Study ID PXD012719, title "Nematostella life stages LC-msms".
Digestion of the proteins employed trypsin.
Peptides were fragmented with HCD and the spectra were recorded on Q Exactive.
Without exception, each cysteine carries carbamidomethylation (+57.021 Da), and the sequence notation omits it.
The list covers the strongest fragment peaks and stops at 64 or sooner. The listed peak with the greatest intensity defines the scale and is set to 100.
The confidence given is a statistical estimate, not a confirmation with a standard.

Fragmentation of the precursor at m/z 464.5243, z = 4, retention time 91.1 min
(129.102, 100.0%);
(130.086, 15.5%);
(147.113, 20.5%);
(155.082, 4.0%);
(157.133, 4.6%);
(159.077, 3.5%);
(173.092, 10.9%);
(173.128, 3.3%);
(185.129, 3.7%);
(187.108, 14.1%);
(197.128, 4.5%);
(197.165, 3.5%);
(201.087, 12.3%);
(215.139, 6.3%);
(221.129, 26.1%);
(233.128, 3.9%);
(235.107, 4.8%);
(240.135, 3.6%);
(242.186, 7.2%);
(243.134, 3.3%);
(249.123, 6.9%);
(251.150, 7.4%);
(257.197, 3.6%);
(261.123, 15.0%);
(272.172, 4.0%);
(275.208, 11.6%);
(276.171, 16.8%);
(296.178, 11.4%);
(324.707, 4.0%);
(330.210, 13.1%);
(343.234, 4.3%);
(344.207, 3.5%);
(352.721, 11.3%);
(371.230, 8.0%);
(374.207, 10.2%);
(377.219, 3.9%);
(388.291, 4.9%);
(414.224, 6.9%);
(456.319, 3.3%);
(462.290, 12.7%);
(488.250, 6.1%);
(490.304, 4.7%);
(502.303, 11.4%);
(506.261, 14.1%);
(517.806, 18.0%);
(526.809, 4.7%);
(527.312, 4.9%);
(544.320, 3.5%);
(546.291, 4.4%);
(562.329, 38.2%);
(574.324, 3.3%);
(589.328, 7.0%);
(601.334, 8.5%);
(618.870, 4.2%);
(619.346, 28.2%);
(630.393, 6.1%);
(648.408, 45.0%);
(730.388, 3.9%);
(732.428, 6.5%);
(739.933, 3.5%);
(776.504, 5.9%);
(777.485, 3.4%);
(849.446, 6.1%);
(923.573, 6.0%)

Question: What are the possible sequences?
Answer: TFKELLAEFKPYIKK (confident, 99%)

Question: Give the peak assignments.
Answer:
147.113: y1
275.208: y2
388.291: y3
648.408: y5
324.707: y5(2+)
776.504: y6
923.573: y7
462.290: y7(2+)
526.809: y8(2+)
562.329: y9(2+)
618.870: y10(2+)
739.933: y12(2+)
249.123: b2
377.219: b3
506.261: b4
619.346: b5
732.428: b6
129.102: y1-18
130.086: y1-17
257.197: y2-18
517.806: y8-18(2+)
488.250: b4-18
601.334: b5-18
221.129: a2
157.133: internal-LA-28
173.092: internal-AE-28
185.129: internal-LA
201.087: internal-AE
215.139: internal-EL-28
233.128: internal-PY-28
242.186: internal-IK
243.134: internal-EL
261.123: internal-PY
276.171: internal-FK
371.230: internal-KEL
374.207: internal-PYI
502.303: internal-KPYI
527.312: y8(2+) 13C